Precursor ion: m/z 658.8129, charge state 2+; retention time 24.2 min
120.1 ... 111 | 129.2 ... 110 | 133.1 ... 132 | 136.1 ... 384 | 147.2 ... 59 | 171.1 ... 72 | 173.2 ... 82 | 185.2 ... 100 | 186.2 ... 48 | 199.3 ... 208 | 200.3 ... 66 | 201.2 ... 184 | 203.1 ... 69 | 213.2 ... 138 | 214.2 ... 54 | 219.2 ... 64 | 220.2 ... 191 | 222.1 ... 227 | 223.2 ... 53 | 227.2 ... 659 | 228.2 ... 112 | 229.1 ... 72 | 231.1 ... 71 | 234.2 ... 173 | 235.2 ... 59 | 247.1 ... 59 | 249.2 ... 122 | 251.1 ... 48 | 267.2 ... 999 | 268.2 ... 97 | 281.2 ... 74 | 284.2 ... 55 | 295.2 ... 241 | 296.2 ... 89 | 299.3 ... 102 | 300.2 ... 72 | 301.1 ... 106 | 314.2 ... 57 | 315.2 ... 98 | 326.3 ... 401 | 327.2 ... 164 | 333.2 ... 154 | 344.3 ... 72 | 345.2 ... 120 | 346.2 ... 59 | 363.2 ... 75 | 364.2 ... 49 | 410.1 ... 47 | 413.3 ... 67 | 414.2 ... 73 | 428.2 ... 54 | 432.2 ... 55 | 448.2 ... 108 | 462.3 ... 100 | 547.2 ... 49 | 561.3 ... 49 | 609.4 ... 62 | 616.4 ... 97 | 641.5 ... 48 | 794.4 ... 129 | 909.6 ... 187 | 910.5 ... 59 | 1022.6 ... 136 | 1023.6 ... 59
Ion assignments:
- immonium F, 120.1
- y1-H2O, 129.2
- immonium Y, 136.1
- y1, 147.2
- y2, 234.2
- a2, 267.2
- b2, 295.2
- y3-H2O, 345.2
- y3, 363.2
- y4, 462.3
- y5, 609.4
- y7, 794.4
- y8, 909.6
- y8 isotope, 910.5
- y9, 1022.6
- y9 isotope, 1023.6
Rank 1: MYIDGQFVESK - firm
Mods: none; Elemental formula: C59H89N13O19S; Mass error: -0.4 ppm; Matched intensity: 37%; Bonds covered: 8 of 10; Protein match: Probable methylmalonate-semialdehyde/malonate-semialdehyde dehydrogenase [acylating], mitochondrial (409736, A0A7M7R454); Residues: 28-38; Observed mass: 1315.611 Da; Order taken from the database: M1-Y2, G5-Q6

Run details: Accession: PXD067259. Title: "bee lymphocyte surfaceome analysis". Organism(s): Apis mellifera. Sample conditions: material: hemocytes; extract: cell-surface tryptic shaving peptides. Protease used: trypsin. MS2 spectra: HCD, acquired on Orbitrap Exploris 240. Fragment m/z values are accurate only to about 0.5.